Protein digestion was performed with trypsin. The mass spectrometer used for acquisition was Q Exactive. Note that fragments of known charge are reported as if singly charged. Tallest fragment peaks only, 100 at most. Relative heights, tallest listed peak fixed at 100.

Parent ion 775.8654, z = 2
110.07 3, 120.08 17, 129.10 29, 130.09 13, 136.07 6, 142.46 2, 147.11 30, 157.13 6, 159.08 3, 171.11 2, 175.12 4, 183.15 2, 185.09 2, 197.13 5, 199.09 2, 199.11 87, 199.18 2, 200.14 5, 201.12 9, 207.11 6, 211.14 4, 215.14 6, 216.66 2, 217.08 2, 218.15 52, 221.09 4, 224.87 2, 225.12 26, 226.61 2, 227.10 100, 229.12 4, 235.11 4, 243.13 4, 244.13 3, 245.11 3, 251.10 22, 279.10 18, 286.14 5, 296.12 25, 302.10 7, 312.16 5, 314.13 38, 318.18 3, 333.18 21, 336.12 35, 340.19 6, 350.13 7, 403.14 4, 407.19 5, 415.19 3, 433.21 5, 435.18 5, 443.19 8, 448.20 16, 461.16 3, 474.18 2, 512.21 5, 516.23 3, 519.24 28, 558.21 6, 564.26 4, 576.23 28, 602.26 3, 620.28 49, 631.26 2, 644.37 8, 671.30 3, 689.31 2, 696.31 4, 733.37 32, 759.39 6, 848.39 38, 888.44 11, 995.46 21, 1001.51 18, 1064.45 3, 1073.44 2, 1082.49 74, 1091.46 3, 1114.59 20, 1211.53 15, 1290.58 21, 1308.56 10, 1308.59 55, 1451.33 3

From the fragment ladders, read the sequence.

Precursor m/z 775.8654, charge 2+, neutral mass 1549.716 Da.

Beginning at water plus a proton (19.018), read the y ions from the C-terminus:
y1 147.11: +128.09 = K
y2 218.15: +71.04 = A
y3 333.18: +115.03 = D
y4 448.20: +115.02 = D
y5 519.24: +71.04 = A
y6 620.28: +101.04 = T
y7 733.37: +113.09 = L/I
y8 848.39: +115.02 = D
y9 995.46: +147.07 = F
y10 1082.49: +87.03 = S
y11 1211.53: +129.04 = E
y12 1308.59: +97.06 = P
From the last y ion to the intact peptide (MH+): 242.13 = possibly E + L/I, or K + N

b ladder as read from the N-terminus, with a proton (1.007) as the base:
b2 243.13: +242.12 = possibly E + L/I, or K + N
b3 340.19: +97.06 = P

Reading, N- to C-terminus: <242.12>PESFDLTADDAK (unresolved stretches are given as masses). Any L could be I.

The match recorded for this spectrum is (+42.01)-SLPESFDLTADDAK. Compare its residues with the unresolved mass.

242.12: (+42.01)-SL, 242.127 by calculation
Total: 1549.715 Da calculated, 1549.716 Da from the precursor.

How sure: 0.99
Interpreted peaks:
147.11 → y1
218.15 → y2
333.18 → y3
448.20 → y4
519.24 → y5
620.28 → y6
733.37 → y7
848.39 → y8
995.46 → y9
1082.49 → y10
1211.53 → y11
1308.59 → y12
243.13 → b2
340.19 → b3
129.10 → y1-H2O
130.09 → y1-NH3
200.14 → y2-H2O
201.12 → y2-NH3
1290.58 → y12-H2O
225.12 → b2-H2O
215.14 → a2
183.15 → int. LP-CO
199.11 → int. PE-CO
207.11 → int. SF-CO
211.14 → int. LP
217.08 → int. ES
227.10 → int. PE
229.12 → int. DL
235.11 → int. SF
296.12 → int. PES-H2O
302.10 → int. ADD
314.13 → int. PES
350.13 → int. SFD
403.14 → int. TADD
576.23 → int. PESFD
689.31 → int. PESFDL
120.08 → immonium F